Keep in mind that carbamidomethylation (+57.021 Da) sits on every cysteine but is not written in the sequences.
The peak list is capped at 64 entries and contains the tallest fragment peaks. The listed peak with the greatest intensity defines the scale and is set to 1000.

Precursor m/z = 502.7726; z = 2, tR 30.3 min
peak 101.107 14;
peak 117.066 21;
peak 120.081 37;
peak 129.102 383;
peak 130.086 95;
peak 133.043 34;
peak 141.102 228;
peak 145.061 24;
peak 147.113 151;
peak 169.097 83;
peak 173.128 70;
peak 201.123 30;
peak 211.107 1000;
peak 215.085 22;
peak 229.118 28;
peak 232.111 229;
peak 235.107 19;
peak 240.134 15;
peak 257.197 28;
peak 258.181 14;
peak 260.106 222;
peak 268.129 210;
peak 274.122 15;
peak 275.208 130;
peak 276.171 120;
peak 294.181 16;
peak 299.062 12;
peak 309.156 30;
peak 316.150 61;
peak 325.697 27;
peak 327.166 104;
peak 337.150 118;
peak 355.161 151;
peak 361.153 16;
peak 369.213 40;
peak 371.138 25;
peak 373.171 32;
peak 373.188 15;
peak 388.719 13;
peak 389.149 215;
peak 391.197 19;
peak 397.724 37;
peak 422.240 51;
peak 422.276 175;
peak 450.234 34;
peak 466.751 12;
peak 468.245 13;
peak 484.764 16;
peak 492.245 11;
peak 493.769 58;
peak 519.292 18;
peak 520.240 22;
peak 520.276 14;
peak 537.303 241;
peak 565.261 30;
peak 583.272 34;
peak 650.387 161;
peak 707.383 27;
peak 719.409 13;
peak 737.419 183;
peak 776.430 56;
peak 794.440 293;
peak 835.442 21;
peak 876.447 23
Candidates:
1. ID(-h2o)GSLDFKK	fairly confident
Modified residues: dehydration on D2; Mass error: -3.2 ppm; Explained intensity: 76%; Bond coverage: 7 of 8; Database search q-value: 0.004; Source protein: Fibrinogen gamma chain (Fgg, Q8VCM7); Location: 223-231; Taxon: Mus musculus; Precursor neutral mass: 1003.531 Da; Order not fixed by the main ion series: I1-D2
Ion assignments:
101.107 → K immonium
117.066 → internal GS-CO
120.081 → F immonium
129.102 → y_1-H2O
130.086 → y_1-NH3
145.061 → internal GS
147.113 → y_1
173.128 → internal SL-CO
201.123 → internal SL
211.107 → b_2
229.118 → internal LD
240.134 → a_3
257.197 → y_2-H2O
258.181 → y_2-NH3
268.129 → b_3
275.208 → y_2
276.171 → internal FK
316.150 → internal SLD
325.697 → y_5++
327.166 → a_4
337.150 → b_4-H2O
355.161 → b_4
369.213 → y_6++
373.171 → internal GSLD
388.719 → y_7-H2O++
391.197 → internal DFK
397.724 → y_7++
422.276 → y_3
450.234 → b_5-H2O
468.245 → b_5
493.769 → precursor-H2O++
519.292 → y_4-H2O
520.276 → y_4-NH3
537.303 → y_4
565.261 → b_6-H2O
583.272 → b_6
650.387 → y_5
719.409 → y_6-H2O
737.419 → y_6
776.430 → y_7-H2O
794.440 → y_7

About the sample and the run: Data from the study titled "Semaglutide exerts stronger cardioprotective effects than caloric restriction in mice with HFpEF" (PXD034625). The origin of the sample is Mus musculus. Sample details: material: blood plasma. The peptides result from digestion with trypsin. Fragmented by HCD.